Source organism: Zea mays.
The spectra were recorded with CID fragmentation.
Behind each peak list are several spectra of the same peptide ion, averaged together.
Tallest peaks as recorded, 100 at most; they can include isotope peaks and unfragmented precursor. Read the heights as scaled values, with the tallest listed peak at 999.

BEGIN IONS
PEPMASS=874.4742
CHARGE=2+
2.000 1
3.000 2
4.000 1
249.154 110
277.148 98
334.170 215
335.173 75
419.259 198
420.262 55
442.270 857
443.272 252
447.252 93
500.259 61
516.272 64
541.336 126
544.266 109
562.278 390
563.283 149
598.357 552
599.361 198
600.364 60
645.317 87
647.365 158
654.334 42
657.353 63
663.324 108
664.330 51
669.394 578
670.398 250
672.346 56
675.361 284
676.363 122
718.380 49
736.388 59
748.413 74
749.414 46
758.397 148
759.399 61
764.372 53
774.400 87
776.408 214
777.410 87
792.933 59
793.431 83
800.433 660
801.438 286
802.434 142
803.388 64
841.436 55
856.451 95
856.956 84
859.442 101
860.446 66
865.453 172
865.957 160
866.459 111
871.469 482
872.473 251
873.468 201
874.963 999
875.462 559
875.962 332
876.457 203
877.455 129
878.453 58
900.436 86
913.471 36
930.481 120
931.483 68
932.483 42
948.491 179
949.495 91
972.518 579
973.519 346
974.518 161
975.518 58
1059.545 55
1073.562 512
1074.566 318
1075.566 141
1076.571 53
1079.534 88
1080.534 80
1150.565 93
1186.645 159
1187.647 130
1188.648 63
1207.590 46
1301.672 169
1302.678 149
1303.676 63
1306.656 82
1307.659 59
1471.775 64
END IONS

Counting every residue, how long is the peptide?
It contains 17 residues.

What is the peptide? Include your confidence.
YLGLDLTTAMAGVPVAR
Posterior probability: 99%
Other contenders: none

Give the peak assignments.
249.15 -> a2 | 277.15 -> b2 | 334.17 -> b3 | 335.17 -> b3 M+1 | 419.26 -> a4 | 420.26 -> a4 M+1 | 442.27 -> y4 | 443.27 -> y4 M+1 | 447.25 -> b4 | 541.34 -> y5 | 544.27 -> b5-H2O | 562.28 -> b5 | 563.28 -> b5 M+1 | 598.36 -> y6 | 599.36 -> y6 M+1 | 600.36 -> y6 M+2 | 647.37 -> a6 | 657.35 -> b6-H2O | 669.39 -> y7 | 670.40 -> y7 M+1 | 675.36 -> b6 | 676.36 -> b6 M+1 | 736.39 -> y15 2+ | 748.41 -> a7 | 749.41 -> a7 M+1 | 758.40 -> b7-H2O | 759.40 -> b7-H2O M+1 | 776.41 -> b7 | 777.41 -> b7 M+1 | 792.93 -> y16 2+ | 793.43 -> y16 2+ M+1 | 800.43 -> y8 | 801.44 -> y8 M+1 | 802.43 -> y8 M+2 | 859.44 -> b8-H2O | 860.45 -> b8-H2O M+1 | 865.45 -> prec-H2O 2+ | 865.96 -> prec-H2O 2+ M+1 | 866.46 -> prec-H2O 2+ M+2 | 871.47 -> y9 | 872.47 -> y9 M+1 | 873.47 -> y9 M+2 | 930.48 -> b9-H2O | 931.48 -> b9-H2O M+1 | 932.48 -> b9-H2O M+2 | 948.49 -> b9 | 949.50 -> b9 M+1 | 972.52 -> y10 | 973.52 -> y10 M+1 | 974.52 -> y10 M+2 | 975.52 -> y10 M+3 | 1073.56 -> y11 | 1074.57 -> y11 M+1 | 1075.57 -> y11 M+2 | 1076.57 -> y11 M+3 | 1079.53 -> b10 | 1080.53 -> b10 M+1 | 1150.57 -> b11 | 1186.65 -> y12 | 1187.65 -> y12 M+1 | 1188.65 -> y12 M+2 | 1207.59 -> b12 | 1301.67 -> y13 | 1302.68 -> y13 M+1 | 1303.68 -> y13 M+2 | 1306.66 -> b13 | 1307.66 -> b13 M+1 | 1471.78 -> y15